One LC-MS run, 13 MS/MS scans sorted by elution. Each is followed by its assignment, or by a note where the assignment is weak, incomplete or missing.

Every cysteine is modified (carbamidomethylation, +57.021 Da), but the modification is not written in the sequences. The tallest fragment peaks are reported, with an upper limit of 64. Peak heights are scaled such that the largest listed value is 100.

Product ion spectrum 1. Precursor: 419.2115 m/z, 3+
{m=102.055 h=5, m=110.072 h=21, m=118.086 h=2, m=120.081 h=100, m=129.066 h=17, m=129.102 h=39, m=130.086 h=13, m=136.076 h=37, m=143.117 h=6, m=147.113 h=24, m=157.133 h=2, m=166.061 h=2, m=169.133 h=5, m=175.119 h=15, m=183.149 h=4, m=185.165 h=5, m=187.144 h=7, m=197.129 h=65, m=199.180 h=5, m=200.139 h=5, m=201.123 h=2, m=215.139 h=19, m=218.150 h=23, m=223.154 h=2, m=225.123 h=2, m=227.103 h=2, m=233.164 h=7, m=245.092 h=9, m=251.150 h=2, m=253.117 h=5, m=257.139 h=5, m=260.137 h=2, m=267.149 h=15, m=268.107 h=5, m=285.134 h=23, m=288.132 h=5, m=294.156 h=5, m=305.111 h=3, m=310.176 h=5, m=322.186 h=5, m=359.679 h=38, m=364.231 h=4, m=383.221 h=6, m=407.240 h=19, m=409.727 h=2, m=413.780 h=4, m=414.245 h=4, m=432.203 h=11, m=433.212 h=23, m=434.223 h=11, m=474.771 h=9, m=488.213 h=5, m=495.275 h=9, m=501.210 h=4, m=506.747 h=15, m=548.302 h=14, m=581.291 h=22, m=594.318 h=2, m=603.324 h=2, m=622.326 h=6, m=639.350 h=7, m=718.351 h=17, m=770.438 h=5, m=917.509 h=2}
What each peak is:
  102.06 a1
  110.07 imm H
  120.08 imm F
  129.10 y1-H2O
  130.09 y1-NH3
  147.11 y1
  200.14 y2-H2O
  201.12 y2-NH3
  215.14 a2
  218.15 y2
  225.12 b2-H2O
  257.14 int. FH-CO
  285.13 int. FH
  359.68 y6^2
  432.20 int. FFH
  433.21 y7^2
  434.22 y4
  501.21 int. HFSE
  506.75 y8^2
  581.29 y5
  718.35 y6
Peptide candidates:
#1 EIFFHFSEAK at M+1 99%
Modifications: none | Calculated monoisotopic mass: 1253.6081 Da | Residues the ladder does not order: E1-I2, S7-E8

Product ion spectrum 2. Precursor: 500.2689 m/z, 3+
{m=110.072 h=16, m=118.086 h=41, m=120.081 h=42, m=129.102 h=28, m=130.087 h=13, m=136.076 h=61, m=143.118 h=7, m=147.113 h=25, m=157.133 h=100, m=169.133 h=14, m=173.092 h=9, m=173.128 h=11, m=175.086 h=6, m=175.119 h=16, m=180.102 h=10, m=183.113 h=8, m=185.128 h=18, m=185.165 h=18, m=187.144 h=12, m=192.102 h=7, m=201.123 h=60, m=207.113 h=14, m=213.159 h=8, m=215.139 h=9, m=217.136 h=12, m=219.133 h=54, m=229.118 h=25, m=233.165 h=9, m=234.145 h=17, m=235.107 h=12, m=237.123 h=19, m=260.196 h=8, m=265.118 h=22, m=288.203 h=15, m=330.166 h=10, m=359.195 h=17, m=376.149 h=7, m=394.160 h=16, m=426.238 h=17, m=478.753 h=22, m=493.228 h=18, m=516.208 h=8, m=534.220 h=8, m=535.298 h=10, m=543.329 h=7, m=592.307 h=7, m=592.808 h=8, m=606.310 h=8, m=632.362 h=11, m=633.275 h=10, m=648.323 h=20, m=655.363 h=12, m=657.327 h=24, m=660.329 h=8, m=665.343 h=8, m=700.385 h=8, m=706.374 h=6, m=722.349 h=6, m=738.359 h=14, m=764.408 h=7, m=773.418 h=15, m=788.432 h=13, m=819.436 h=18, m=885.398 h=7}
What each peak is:
  110.07 imm H
  129.10 y1-H2O
  130.09 y1-NH3
  147.11 y1
  157.13 a2
  185.13 b2
  234.15 y2
  478.75 y8^2
  535.30 y9^2
  592.31 y5
  592.81 y10^2
  648.32 y11-H2O^2
  657.33 y11^2
  819.44 y7
Peptide candidates:
#1 AIEDIHNLMNLSK at M+1 90%
Modifications: none | Calculated monoisotopic mass: 1496.7657 Da | Residues the ladder does not order: A1-I2, N7-L8, M9-L11

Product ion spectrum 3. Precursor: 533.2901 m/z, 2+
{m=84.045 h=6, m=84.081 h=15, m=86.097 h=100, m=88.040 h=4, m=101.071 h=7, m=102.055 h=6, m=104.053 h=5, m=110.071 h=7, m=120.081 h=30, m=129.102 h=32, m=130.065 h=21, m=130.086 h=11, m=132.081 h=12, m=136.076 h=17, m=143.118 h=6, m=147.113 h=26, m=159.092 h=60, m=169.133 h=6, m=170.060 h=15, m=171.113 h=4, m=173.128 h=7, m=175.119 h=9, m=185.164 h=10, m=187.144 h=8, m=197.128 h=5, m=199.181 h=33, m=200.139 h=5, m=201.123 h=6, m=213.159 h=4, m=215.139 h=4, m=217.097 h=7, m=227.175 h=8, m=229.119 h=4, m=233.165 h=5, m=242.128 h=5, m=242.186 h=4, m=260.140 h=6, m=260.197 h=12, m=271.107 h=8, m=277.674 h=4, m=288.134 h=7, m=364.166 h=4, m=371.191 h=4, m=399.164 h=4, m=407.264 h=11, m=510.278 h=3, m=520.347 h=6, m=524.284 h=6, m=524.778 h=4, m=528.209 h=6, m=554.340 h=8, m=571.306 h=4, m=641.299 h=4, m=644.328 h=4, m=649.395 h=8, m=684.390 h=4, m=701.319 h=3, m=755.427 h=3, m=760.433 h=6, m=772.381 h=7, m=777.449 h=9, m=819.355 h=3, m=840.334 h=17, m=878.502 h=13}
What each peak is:
  84.05 imm E-H2O
  84.08 imm K-NH3
  86.10 imm L/I
  101.07 imm Q
  102.06 imm E
  120.08 imm F
  129.10 y1-H2O
  130.09 y1-NH3
  147.11 y1
  159.09 imm W
  242.19 y2-H2O
  260.14 a2
  260.20 y2
  288.13 b2
  371.19 int. QEL
  399.16 b3-NH3
  407.26 y3
  520.35 y4
  524.28 prec-NH3^2
  528.21 b4-NH3
  641.30 b5-NH3
  649.40 y5
  760.43 y6-NH3
  777.45 y6
  878.50 y7
Peptide candidates:
#1 WTQELFLK at M+1 90%
Modifications: none | Calculated monoisotopic mass: 1063.5702 Da | Residues the ladder does not order: none

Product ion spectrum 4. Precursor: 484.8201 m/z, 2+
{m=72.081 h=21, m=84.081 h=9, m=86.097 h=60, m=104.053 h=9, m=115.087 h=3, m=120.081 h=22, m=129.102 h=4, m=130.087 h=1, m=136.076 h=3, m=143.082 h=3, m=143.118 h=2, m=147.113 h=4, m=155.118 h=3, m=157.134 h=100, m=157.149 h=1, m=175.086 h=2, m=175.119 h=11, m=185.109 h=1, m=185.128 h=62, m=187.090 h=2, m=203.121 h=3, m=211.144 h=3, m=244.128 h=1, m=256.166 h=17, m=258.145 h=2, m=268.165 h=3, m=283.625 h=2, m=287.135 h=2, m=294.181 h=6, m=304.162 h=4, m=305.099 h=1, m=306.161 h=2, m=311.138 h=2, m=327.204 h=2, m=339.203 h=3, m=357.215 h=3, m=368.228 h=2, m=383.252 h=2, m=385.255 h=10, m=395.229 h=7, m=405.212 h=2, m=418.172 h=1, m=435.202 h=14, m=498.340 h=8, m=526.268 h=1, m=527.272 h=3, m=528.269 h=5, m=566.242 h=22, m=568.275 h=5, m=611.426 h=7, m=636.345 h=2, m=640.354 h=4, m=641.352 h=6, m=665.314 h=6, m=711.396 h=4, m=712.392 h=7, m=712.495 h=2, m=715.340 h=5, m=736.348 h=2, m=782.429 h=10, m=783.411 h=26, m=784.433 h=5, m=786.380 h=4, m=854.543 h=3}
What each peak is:
  86.10 imm L/I
  115.09 int. AA-CO
  143.08 int. AA
  157.13 a2
  175.12 y1
  185.13 b2
  211.14 int. LP
  244.13 int. AAT
  256.17 b3
  339.20 b4-H2O
  357.22 b4
  368.23 y3-NH3
  383.25 y7-H2O^2
  385.26 y3
  498.34 y4
  611.43 y5
  854.54 y8
Peptide candidates:
#1 LAATLLPIR at M+1 99%
Modifications: none | Calculated monoisotopic mass: 966.6226 Da | Residues the ladder does not order: P7-I8

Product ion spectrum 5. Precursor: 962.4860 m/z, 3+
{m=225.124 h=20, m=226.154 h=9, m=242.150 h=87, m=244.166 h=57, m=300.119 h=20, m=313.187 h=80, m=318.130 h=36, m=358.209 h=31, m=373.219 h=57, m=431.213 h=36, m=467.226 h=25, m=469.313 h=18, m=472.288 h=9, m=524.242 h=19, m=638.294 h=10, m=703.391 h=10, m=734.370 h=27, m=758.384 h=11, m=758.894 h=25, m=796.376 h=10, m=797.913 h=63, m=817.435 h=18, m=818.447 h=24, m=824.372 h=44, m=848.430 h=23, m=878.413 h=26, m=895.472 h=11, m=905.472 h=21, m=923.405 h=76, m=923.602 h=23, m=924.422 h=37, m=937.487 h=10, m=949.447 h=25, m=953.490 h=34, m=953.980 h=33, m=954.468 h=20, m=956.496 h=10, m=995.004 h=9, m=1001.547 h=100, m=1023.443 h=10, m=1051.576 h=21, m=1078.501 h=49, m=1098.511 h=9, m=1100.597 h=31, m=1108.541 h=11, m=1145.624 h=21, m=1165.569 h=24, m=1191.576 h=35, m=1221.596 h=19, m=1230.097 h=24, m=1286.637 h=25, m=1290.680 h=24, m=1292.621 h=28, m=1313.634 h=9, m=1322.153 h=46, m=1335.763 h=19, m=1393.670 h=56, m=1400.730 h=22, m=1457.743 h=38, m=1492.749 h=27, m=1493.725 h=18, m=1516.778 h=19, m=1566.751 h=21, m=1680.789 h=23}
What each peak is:
  225.12 b2-NH3
  242.15 b2
  313.19 b3
  703.39 y6
  817.44 y7
  956.50 prec-NH3^3
  1108.54 y19^2
  1145.62 y10
  1165.57 y20^2
  1221.60 y21-NH3^2
  1230.10 y21^2
  1286.64 y22^2
  1313.63 y23-NH3^2
  1322.15 y23^2
Peptide candidates:
#1 IQAIENDLDQTQEQLTQVNGKLEEK at M+1 90%
Modifications: none | Calculated monoisotopic mass: 2883.4462 Da | Residues the ladder does not order: I1-Q2, D7-L15, T16-V18, G20-K25

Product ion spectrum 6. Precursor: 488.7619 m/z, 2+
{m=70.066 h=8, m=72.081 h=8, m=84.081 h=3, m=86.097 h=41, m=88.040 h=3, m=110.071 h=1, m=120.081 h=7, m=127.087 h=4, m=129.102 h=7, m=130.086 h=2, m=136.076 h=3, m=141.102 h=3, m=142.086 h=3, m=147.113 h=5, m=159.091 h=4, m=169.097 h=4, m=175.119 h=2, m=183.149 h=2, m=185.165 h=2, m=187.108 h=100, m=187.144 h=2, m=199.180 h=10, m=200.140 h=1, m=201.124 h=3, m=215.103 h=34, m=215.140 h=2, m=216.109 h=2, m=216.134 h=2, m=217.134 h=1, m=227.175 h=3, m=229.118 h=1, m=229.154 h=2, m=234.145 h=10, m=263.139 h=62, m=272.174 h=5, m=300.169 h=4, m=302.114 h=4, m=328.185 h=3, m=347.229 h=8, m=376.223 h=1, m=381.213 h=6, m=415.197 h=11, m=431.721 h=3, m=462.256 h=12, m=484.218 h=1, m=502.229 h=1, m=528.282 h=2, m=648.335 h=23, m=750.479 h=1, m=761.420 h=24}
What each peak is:
  72.08 imm V
  84.08 imm K-NH3
  86.10 imm L/I
  88.04 a1
  129.10 y1-H2O
  130.09 y1-NH3
  147.11 y1
  159.09 imm W
  187.11 a2
  201.12 int. LS
  215.10 b2
  216.11 b2 isotope
  216.13 y2-H2O
  229.12 int. DL
  234.15 y2
  272.17 int. LW-CO
  300.17 int. LW
  302.11 int. WD
  328.19 b3
  347.23 y3
  381.21 y6^2
  415.20 int. LWD
  462.26 y4
  502.23 int. WDLS
  528.28 int. LWDL
  648.34 y5
  761.42 y6
Peptide candidates:
#1 DVLWDLSK at M+1 99%
Modifications: none | Calculated monoisotopic mass: 974.5073 Da | Residues the ladder does not order: D1-V2

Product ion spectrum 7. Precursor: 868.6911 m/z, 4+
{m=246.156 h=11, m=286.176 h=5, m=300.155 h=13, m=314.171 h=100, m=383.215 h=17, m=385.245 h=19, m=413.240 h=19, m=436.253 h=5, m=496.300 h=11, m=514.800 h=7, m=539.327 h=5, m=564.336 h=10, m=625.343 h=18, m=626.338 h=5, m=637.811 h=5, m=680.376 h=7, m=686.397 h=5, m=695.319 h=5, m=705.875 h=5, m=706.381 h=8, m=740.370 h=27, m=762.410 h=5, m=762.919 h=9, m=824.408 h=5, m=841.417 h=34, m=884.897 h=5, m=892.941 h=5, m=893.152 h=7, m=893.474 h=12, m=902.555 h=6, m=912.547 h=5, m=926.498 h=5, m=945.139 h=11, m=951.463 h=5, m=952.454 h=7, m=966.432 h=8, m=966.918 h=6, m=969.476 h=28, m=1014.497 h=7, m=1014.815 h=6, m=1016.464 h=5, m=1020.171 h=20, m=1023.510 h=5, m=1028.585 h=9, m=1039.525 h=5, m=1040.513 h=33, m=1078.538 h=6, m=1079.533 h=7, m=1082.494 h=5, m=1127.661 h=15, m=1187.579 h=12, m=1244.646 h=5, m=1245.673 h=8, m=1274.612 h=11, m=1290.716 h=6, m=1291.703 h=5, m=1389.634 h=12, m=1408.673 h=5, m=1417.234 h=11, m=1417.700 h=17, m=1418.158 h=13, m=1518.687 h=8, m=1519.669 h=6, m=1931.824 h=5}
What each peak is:
  246.16 y2
  286.18 a3
  300.16 int. AEV
  314.17 b3
  383.22 y3
  385.25 a4
  413.24 b4
  436.25 int. PQPI
  496.30 y4
  625.34 y5
  637.81 y11^2
  686.40 int. PQPIHL
  695.32 y12^2
  740.37 y6
  841.42 y7
  884.90 y15^2
  945.14 y24^3
  951.46 y8-H2O
  952.45 y8-NH3
  966.43 y16^2
  969.48 y8
  1020.17 y26^3
  1040.51 y9
  1187.58 y10
  1274.61 y11
  1389.63 y12
  1408.67 y24-NH3^2
  1518.69 y13
  1931.82 y16
Peptide candidates:
#1 IAEVPQPIHLQTLVYSYEDSFAQTN(+0.98)EIHAR at M+1 90%
Modifications: deamidation on N25 | Calculated monoisotopic mass: 3469.7154 Da | Residues the ladder does not order: I1-E3, P5-Q6, P7-V14, S16-Y17, A29-R30

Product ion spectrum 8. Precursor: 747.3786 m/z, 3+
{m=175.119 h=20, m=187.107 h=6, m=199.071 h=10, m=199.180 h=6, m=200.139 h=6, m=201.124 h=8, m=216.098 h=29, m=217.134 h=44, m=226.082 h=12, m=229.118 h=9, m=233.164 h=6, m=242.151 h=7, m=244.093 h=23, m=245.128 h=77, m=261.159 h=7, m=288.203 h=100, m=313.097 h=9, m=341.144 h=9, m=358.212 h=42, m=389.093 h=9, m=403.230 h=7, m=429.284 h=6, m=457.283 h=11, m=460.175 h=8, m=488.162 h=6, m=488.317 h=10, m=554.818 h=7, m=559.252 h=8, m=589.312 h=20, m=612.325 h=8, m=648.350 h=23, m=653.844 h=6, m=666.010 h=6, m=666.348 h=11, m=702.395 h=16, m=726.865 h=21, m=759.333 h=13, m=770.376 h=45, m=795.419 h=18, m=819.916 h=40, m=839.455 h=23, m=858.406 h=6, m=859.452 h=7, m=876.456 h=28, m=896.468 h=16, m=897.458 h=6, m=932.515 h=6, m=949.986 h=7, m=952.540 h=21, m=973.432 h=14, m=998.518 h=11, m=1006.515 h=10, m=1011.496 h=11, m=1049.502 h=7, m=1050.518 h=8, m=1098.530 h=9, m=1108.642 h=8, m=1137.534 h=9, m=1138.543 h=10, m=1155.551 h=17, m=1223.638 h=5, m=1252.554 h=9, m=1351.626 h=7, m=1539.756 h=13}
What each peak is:
  175.12 y1
  187.11 int. VS
  201.12 int. DL-CO
  216.10 a2
  217.13 int. PF-CO
  226.08 b2-H2O
  229.12 int. DL
  233.16 int. FI-CO
  244.09 b2
  245.13 int. PF
  261.16 int. FI
  288.20 y2
  341.14 b3
  358.21 int. PFI
  403.23 y3
  457.28 int. PFIV
  554.82 y9^2
  589.31 y4
  612.33 y10^2
  666.01 y18^3
  666.35 y18^3 isotope
  702.40 y5
  726.87 y13^2
  770.38 y14^2
  819.92 y15^2
  839.46 y6
  876.46 y16^2
  949.99 y17^2
  952.54 y7
  998.52 y18^2
  1539.76 y14
Peptide candidates:
#1 NEPFIVSGGDDGVLHIWDLR at M+1 99%
Modifications: none | Calculated monoisotopic mass: 2238.1069 Da | Residues the ladder does not order: N1-E2, G8-D10, G12-V13

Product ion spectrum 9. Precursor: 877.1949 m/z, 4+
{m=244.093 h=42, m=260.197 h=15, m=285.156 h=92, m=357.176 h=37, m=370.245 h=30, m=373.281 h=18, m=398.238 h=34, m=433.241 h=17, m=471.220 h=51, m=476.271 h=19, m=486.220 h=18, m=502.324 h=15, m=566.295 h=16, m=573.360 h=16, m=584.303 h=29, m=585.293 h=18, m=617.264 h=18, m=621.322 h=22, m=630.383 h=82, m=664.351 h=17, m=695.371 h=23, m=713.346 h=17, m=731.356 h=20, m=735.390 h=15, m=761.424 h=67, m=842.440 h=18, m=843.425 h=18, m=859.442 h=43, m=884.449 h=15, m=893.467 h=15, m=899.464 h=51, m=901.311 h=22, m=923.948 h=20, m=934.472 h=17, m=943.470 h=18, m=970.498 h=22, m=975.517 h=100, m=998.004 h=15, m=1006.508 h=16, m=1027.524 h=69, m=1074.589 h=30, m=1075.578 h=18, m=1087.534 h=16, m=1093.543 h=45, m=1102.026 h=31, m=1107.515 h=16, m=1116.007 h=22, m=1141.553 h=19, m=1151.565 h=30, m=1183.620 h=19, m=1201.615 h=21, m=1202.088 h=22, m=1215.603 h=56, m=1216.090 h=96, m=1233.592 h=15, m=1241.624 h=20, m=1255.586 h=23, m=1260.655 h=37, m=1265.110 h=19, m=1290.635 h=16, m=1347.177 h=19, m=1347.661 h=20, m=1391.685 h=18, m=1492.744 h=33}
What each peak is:
  260.20 y2
  357.18 int. INE
  373.28 y3
  398.24 int. VLNA
  471.22 b4
  486.22 int. NEIE
  502.32 y4
  566.30 b5-H2O
  573.36 y5
  584.30 b5
  630.38 y6
  713.35 b6
  761.42 y7
  975.52 y9
  998.00 b18-NH3^2
  1006.51 b18^2
  1074.59 y10
  1093.54 b10-NH3
  1215.60 b22^2
  1260.66 y12
  1391.69 y13
  1492.74 y14
Peptide candidates:
#1 NINEIEVLNAAQHDIHTVTMGEVVDMGAELIK at M+2 80%
#2 other 20%

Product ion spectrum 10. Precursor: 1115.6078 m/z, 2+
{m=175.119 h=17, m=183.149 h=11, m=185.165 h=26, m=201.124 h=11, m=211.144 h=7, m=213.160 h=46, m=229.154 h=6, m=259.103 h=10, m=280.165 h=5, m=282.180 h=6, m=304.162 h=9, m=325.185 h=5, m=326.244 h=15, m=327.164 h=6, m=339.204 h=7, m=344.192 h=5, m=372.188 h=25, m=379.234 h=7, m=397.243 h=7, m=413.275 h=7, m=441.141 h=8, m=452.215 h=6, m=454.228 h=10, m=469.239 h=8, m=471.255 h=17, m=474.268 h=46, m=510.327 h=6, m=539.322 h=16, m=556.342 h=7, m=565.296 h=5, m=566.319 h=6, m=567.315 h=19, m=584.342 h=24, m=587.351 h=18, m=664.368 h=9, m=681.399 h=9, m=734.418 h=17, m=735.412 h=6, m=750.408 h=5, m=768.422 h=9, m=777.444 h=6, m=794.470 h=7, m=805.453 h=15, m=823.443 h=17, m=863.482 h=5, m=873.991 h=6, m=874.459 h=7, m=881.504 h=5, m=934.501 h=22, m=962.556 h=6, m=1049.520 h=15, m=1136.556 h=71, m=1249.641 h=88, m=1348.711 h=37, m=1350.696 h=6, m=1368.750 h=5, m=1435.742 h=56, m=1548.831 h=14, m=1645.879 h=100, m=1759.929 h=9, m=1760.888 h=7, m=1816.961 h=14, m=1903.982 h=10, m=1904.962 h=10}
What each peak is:
  175.12 y1
  183.15 int. PL-CO
  185.17 a2
  201.12 int. LS
  211.14 int. PL
  213.16 b2
  259.10 int. SGN
  304.16 y2
  325.19 int. NPL
  326.24 b3
  372.19 int. LSGN
  397.24 int. PLSV
  413.28 b4
  474.27 y4
  510.33 int. PLSVI
  556.34 a6
  567.32 b6-NH3
  584.34 b6
  587.35 y5
  664.37 b7-NH3
  681.40 b7
  734.42 y6
  777.44 b8-NH3
  794.47 b8
  805.45 y7
  823.44 y15^2
  881.50 b9
  934.50 y8
  962.56 b10-H2O
  1049.52 y9
  1136.56 y10
  1249.64 y11
  1348.71 y12
  1435.74 y13
  1548.83 y14
  1645.88 y15
  1759.93 y16
  1816.96 y17
  1903.98 y18
Peptide candidates:
#1 IVLSGNPLSVISDEAFIGLER at M+1 99%
Modifications: none | Calculated monoisotopic mass: 2228.2052 Da | Residues the ladder does not order: I1-V2, G18-L19

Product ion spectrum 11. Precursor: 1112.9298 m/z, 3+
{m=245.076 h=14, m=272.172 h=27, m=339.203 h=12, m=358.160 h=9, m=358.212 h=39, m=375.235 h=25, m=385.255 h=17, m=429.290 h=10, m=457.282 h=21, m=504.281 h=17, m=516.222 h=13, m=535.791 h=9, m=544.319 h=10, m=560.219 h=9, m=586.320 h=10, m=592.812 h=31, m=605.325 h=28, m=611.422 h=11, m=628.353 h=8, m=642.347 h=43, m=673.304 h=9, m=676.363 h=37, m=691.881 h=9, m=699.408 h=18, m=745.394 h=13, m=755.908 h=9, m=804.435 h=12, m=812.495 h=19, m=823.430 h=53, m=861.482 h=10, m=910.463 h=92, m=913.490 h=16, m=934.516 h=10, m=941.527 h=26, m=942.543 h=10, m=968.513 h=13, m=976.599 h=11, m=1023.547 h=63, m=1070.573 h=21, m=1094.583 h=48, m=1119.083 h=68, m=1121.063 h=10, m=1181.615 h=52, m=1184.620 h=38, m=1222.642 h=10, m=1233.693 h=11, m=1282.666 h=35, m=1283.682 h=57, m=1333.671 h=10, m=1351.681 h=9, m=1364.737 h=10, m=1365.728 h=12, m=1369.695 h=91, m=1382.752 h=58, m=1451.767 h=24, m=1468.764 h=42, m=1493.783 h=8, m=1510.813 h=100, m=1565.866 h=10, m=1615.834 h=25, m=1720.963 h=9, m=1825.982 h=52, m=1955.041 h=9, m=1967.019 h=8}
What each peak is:
  339.20 int. QPL
  358.21 y3-NH3
  375.24 y3
  457.28 int. PLFV
  504.28 y4
  535.79 b10^2
  586.32 b6
  592.81 b11^2
  605.33 y5
  642.35 b12^2
  676.36 y6
  691.88 b13^2
  699.41 b7
  755.91 b14^2
  804.44 b15^2
  812.50 b8
  823.43 y7
  910.46 y8
  913.49 y17^2
  934.52 b17^2
  941.53 b9
  968.51 y18-H2O^2
  1023.55 y9
  1070.57 b10
  1094.58 y10
  1181.62 y11
  1184.62 b11
  1282.67 y12
  1283.68 b12
  1351.68 y13-H2O
  1364.74 b13-H2O
  1365.73 b13-NH3
  1369.70 y13
  1382.75 b13
  1468.76 y14
  1493.78 b14-NH3
  1510.81 b14
  1615.83 y15
  1720.96 b16
  1825.98 y17
Peptide candidates:
#1 KGAITDILEENVVQPLFVSTSALSFATETVR at M+1 99%
Modifications: none | Calculated monoisotopic mass: 3334.7660 Da | Residues the ladder does not order: K1-D6, T29-R31

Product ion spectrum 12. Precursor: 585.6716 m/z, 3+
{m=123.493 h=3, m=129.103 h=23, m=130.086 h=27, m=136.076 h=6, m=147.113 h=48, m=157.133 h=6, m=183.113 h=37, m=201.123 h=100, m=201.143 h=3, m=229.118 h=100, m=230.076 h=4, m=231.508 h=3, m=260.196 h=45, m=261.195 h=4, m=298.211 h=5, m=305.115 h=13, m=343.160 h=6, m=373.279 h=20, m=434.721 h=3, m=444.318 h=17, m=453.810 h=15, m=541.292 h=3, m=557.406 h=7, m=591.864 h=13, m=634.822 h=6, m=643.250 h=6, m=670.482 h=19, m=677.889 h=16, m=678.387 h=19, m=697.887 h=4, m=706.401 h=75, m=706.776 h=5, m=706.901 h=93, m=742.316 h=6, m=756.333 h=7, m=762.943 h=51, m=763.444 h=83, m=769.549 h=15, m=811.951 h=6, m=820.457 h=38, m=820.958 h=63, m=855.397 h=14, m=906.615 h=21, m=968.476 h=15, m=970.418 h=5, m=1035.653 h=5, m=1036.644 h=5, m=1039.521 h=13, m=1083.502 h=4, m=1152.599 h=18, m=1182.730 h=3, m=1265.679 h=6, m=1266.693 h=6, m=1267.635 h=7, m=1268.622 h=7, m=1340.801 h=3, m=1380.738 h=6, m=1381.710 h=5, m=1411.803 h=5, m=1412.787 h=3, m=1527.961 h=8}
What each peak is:
  129.10 y1-H2O
  130.09 y1-NH3
  147.11 y1
  201.12 a2
  229.12 b2
  230.08 int. GGD
  260.20 y2
  298.21 int. ILA
  343.16 int. DLGG
  373.28 y3
  444.32 y4
  453.81 y8^2
  557.41 y5
  591.86 y10^2
  670.48 y6
  677.89 y12^2
  678.39 y12^2 isotope
  697.89 y13-NH3^2
  706.40 y13^2
  706.90 y13^2 isotope
  762.94 y14^2
  763.44 y14^2 isotope
  769.55 y7
  811.95 y15-NH3^2
  820.46 y15^2
  820.96 y15^2 isotope
  906.62 y8
  1035.65 y9
  1083.50 b10
  1182.73 y10
  1411.80 y13
Peptide candidates:
#1 IDLGGDFEHVILALLK at M+2 99%
Modifications: none | Calculated monoisotopic mass: 1751.9822 Da | Residues the ladder does not order: G5-D6

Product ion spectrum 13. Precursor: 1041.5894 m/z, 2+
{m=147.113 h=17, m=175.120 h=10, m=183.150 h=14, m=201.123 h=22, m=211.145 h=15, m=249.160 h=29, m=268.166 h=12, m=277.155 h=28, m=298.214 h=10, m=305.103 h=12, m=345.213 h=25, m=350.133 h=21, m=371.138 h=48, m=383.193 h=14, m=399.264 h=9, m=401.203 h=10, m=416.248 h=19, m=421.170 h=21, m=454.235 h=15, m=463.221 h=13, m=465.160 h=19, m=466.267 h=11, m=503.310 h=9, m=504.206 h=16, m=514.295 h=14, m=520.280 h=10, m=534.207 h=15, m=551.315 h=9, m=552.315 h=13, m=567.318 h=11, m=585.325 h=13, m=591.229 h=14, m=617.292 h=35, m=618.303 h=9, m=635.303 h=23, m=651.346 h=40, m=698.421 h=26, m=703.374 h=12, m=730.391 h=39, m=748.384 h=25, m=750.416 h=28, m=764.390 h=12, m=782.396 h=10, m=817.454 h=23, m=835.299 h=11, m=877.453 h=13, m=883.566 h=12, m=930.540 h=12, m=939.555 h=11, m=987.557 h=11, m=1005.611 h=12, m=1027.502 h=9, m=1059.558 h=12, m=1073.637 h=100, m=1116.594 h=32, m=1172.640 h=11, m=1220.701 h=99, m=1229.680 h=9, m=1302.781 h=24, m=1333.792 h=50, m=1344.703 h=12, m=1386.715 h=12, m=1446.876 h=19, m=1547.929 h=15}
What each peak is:
  147.11 y1
  183.15 int. PL-CO
  201.12 y2-NH3
  211.15 int. PL
  249.16 a2
  277.16 b2
  350.13 int. YAD
  399.26 int. ATLI
  401.20 int. DATL
  421.17 int. YADA
  463.22 b4
  466.27 y4
  617.29 b6-H2O
  635.30 b6
  651.35 y6
  748.38 b7
  750.42 y7
  1073.64 y10
  1220.70 y11
  1333.79 y12
  1446.88 y13
  1547.93 y14
Peptide candidates:
#1 IYADATLIFPLIVGQTFAK at M+1 99%
Modifications: none | Calculated monoisotopic mass: 2080.1609 Da | Residues the ladder does not order: I1-Y2, A3-D4, P10-I12, G14-Q15, T16-A18

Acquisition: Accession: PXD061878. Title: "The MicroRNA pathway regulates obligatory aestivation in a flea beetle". Biological source: Psylliodes chrysocephalus. The sample: material: whole body, adult females (pool of 4). Protease for the digest: trypsin. Fragmentation by HCD; spectra measured on Q Exactive.